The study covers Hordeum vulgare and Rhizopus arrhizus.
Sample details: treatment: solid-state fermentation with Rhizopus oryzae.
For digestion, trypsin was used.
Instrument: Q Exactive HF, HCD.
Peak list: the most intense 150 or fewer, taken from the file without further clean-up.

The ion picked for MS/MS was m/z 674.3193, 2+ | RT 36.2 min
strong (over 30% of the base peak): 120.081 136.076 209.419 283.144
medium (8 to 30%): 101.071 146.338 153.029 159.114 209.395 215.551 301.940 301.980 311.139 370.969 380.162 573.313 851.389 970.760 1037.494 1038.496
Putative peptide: FYSVYDLGNNR - high
PTMs: none
Precursor mass error: -1.1 ppm
Share of listed intensity explained: 62%
Bond coverage: 3 of 10
Measured neutral mass: 1346.624 Da
Peak identities: y_5 573.313, y_7 851.389, y_9 1037.494, b_2 311.139, b_3-18 380.162, a_2 283.144, immonium F 120.081, immonium Y 136.076, y_9 isotope 1038.496